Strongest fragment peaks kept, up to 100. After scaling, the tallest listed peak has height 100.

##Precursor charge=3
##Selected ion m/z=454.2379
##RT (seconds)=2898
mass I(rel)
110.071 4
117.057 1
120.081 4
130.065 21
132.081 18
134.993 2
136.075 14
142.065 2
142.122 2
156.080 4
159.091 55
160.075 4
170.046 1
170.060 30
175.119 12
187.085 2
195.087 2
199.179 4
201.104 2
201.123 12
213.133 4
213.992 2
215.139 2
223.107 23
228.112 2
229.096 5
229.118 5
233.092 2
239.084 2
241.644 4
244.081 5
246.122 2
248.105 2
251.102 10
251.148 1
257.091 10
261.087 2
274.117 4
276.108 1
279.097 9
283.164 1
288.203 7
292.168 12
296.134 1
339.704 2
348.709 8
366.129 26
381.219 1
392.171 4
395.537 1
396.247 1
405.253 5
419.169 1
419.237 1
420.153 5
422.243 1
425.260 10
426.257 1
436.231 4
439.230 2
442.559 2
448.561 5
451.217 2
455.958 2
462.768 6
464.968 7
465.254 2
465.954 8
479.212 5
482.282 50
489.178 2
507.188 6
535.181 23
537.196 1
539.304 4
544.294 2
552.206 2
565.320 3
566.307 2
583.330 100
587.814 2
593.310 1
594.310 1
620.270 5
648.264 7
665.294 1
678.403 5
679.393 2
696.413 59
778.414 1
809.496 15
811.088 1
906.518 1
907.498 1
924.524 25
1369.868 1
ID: WSYDILTGHIR
Confidence: almost certain
Modified residues: none | Error: -1.2 ppm | Explained intensity: 70% | Backbone bonds with an ion: 10 of 10
Peak annotations: 110.071 -> Imm-H, 136.075 -> Imm-Y, 159.091 -> Imm-W, 175.119 -> y1, 195.087 -> GH internal, 201.123 -> DI-CO internal, 213.133 -> y3++, 215.139 -> LT internal, 223.107 -> SY-CO internal, 229.118 -> DI internal, 233.092 -> SY-H2O internal, 241.644 -> y4++, 246.122 -> a2, 251.102 -> SY internal, 251.148 -> HI internal, 274.117 -> b2, 279.097 -> YD internal, 283.164 -> y5-H2O++, 288.203 -> y2, 292.168 -> y5++, 296.134 -> TGH internal, 339.704 -> y6-H2O++, 348.709 -> y6++, 366.129 -> SYD internal, 396.247 -> y7-H2O++, 405.253 -> y7++, 419.169 -> b3-H2O, 425.260 -> y3, 448.561 -> precursor-NH3+++, 462.768 -> y8++, 465.254 -> y4-NH3, 479.212 -> SYDI internal, 482.282 -> y4, 544.294 -> y9++, 552.206 -> b4, 565.320 -> y5-H2O, 566.307 -> y5-NH3, 583.330 -> y5, 587.814 -> y10++, 665.294 -> b5, 678.403 -> y6-H2O, 679.393 -> y6-NH3, 696.413 -> y6, 809.496 -> y7, 906.518 -> y8-H2O, 907.498 -> y8-NH3, 924.524 -> y8

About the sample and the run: Species of origin: Homo sapiens. The technique used to fragment the peptides was HCD.